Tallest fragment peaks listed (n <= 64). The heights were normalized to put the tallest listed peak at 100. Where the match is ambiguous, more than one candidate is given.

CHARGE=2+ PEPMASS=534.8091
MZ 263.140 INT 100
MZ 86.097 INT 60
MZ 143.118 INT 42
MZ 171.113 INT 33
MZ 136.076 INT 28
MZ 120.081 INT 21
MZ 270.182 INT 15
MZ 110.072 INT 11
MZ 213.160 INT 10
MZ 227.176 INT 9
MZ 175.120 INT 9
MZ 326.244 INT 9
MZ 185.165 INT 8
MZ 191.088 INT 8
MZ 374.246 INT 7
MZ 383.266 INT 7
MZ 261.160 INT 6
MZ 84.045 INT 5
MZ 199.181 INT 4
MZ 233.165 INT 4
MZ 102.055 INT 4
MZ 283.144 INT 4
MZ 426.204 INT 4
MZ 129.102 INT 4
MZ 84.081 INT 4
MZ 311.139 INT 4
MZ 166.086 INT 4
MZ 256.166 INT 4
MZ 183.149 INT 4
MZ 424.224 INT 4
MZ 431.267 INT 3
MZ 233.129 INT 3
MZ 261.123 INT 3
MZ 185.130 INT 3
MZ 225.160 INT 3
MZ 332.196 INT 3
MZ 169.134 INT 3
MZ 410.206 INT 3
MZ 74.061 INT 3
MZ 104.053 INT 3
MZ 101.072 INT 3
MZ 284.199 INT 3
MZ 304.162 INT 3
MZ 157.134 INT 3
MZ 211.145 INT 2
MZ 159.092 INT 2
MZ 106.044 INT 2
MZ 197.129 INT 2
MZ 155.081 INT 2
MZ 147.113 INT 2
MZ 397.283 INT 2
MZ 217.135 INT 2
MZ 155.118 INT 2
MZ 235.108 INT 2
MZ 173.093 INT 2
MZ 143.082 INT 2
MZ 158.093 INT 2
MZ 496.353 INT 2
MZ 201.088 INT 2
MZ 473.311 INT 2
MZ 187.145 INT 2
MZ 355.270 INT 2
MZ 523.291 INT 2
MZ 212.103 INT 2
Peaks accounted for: 166.09 (y1+ +F), 263.14 (y2+ +P), 426.20 (y3+ +Y), 171.11 (b2+ +AV), 270.18 (b3+ +V), 383.27 (b4+ +L), 496.35 (b5+ +L), 143.12 (a2+), 355.27 (a4+), 185.17 (int VL-CO), 199.18 (int LL-CO), 213.16 (int VL), 227.18 (int LL), 233.13 (int YP-CO), 233.17 (int LF-CO), 261.12 (int YP), 261.16 (int LF), 283.14 (int FY-CO), 311.14 (int FY), 326.24 (int VLL), 374.25 (int LLF), 424.22 (int LFY), 473.31 (int VLLF), 86.10 (Imm-L/I), 120.08 (Imm-F), 136.08 (Imm-Y)
Candidate sequences:
1. AVVLLFYPF, very strong, 99%
Modified residues: none; Molecular formula: C57H81N9O11; Monoisotopic mass: 1067.6056 Da; Mass error: -1.8 ppm; Intensity explained: 76%; Bonds covered: 7 of 8; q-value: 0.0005; Species: Streptomyces rimosus; Peptide ends: one end was not made by the enzyme

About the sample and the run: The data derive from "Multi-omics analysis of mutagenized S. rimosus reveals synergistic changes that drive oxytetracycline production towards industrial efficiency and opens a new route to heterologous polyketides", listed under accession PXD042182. Species of origin: Streptomyces rimosus subsp. rimosus. Conditions of this sample: material: cells. Digestion was done with trypsin. Instrument | Q Exactive HF. These are deconvoluted peaks, so an ion of higher charge, the precursor included, can appear at its 1+ m/z.